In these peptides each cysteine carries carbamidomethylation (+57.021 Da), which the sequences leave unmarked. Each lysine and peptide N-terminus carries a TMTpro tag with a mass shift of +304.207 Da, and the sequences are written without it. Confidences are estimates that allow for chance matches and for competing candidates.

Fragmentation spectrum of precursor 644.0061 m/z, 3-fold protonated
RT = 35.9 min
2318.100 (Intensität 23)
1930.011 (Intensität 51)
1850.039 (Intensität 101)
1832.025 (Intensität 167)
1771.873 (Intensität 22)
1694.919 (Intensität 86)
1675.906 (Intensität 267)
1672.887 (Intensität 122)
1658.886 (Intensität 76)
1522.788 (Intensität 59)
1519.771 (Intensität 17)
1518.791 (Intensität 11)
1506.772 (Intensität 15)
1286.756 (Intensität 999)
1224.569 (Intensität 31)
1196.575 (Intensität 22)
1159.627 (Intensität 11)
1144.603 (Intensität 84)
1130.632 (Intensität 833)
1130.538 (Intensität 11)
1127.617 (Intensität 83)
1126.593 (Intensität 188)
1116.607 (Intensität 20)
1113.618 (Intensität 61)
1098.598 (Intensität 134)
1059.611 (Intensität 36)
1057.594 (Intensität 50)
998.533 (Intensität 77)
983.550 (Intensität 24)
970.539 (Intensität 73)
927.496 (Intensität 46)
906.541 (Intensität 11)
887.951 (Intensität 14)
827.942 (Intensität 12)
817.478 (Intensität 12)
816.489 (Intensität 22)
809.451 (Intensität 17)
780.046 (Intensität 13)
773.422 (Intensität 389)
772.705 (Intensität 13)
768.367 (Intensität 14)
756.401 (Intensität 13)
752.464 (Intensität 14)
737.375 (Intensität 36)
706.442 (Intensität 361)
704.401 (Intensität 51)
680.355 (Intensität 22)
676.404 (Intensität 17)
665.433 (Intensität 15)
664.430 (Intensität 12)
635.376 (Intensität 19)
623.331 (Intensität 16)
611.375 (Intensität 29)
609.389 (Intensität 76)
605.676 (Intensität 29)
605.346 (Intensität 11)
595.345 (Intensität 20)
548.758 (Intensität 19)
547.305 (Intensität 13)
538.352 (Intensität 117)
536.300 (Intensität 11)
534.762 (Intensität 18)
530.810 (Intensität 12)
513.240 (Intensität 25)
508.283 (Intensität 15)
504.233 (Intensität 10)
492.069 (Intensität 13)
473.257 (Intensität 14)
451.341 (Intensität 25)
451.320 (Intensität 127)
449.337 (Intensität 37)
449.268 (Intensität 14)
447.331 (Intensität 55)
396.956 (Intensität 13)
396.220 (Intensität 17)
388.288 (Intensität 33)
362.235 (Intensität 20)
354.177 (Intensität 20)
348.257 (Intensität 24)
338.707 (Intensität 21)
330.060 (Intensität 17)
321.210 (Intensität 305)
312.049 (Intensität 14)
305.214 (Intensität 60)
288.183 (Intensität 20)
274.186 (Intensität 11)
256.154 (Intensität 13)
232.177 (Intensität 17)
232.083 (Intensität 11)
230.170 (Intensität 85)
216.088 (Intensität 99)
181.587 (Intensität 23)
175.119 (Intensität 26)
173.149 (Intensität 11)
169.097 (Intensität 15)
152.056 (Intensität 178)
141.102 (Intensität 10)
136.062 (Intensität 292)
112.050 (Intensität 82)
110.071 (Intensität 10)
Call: RNES[Phospho]PGAQPASK
Est. probability: 0.99
Modified residues: phosphorylation on S4 | Calculated monoisotopic mass: 1928.9966 Da | Precursor error: -0.1 ppm | Intensity explained: 25% | Bonds covered: 9 of 11 | Residues whose order the peaks leave open: R1-N2, P5-G6
Peak labels: 288.183 -> b2(2+), 305.214 -> intact tag, 354.177 -> int PGAQ, 451.320 -> y1, 504.233 -> b6-18(2+), 513.240 -> b6(2+), 538.352 -> y2, 548.758 -> b7(2+), 609.389 -> y3, 676.404 -> a3, 704.401 -> b3, 706.442 -> y4, 773.422 -> b4-98, 816.489 -> y5-18, 817.478 -> y5-17, 927.496 -> b6-98, 998.533 -> b7-98, 1059.611 -> y8, 1126.593 -> b8-98, 1196.575 -> a8, 1224.569 -> b8, 1930.011 -> parent
Likely also present: GSSSGGVK/2 at m/z 643.88, with 449.268 -> b2, 536.300 -> b3, 623.331 -> b4, 664.430 -> y4, 680.355 -> b5, 737.375 -> b6

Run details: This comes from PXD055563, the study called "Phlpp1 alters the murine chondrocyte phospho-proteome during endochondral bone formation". Species sampled: Mus musculus. The protease used was trypsin. MS/MS acquired on Orbitrap Fusion Lumos.